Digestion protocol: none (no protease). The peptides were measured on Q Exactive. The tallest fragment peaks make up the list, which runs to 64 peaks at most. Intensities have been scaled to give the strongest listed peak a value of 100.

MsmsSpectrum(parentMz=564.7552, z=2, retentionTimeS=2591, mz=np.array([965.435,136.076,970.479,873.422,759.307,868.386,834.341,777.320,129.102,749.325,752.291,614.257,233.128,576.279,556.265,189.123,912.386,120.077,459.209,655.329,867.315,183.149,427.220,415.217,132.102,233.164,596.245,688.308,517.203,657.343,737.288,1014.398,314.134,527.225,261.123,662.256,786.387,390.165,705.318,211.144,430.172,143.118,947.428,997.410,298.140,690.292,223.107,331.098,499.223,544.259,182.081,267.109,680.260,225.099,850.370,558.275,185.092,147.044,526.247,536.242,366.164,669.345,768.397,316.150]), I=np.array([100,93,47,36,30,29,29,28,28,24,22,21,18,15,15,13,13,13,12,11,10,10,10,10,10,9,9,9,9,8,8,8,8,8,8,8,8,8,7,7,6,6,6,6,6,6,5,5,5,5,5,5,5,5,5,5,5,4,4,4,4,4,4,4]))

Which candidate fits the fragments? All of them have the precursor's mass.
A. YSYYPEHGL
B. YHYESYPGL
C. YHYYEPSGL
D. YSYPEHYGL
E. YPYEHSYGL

YPYEHSYGL, listed as E. Count of matched b and y ions: 4 for A, 5 for B, 5 for C, 5 for D and 10 for E.

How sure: 99%
Annotated peaks:
y1	132.102
immonium Y	136.076
y2	189.123
internal HS	225.099
a2	233.128
b2	261.123
internal EH	267.109
internal PYE	390.165
internal YEH	430.172
internal YEHS	517.203
internal PYEH	527.225
y5-H2O	558.275
y5	576.279
internal PYEHS	614.257
b5	690.292
y6	705.318
a6	749.325
b6-H2O	759.307
b6	777.320
y7-H2O	850.370
y7	868.386
y8-H2O	947.428
y8	965.435
b8	997.410